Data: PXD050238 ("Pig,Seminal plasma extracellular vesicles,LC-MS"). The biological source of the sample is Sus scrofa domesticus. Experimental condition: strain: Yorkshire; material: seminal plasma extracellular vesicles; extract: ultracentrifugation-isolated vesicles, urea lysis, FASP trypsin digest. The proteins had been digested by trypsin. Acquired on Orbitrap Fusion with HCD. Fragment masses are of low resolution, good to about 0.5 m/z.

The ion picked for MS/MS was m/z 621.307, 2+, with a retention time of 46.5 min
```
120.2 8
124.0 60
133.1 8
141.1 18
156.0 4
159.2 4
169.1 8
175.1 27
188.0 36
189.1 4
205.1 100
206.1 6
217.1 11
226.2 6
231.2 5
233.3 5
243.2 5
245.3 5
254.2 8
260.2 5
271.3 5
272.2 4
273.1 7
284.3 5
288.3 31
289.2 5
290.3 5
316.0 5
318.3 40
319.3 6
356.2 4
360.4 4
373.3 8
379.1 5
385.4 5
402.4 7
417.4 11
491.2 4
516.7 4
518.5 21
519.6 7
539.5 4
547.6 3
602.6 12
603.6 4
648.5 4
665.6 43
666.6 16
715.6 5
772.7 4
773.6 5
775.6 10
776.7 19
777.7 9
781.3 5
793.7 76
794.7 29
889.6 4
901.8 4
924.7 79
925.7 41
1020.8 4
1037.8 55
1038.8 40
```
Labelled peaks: y1 at 175.1, y2 at 288.3, y3 at 417.4, y4 at 518.5, y5 at 665.6, y6 at 793.7, y7 at 924.7, y8 at 1037.8, b2 at 205.1, b3 at 318.3, y2-NH3 at 271.3, y5-NH3 at 648.5, y6-H2O at 775.6, y6-NH3 at 776.7, immonium F at 120.2, y5 13C at 666.6, y6-NH3 13C at 777.7, y6 13C at 794.7, y7 13C at 925.7, y8 13C at 1038.8
Plausible peptides:
#1 GM[Oxidation]LMQFTEIR	99%
Formula: C53H88N14O16S2
Theoretical neutral mass: 1240.5944 Da
Explained intensity: 66%
Bond coverage: 8 of 9
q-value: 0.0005
Neutral mass: 1240.599 Da
Residues the ladder does not order: G1-M2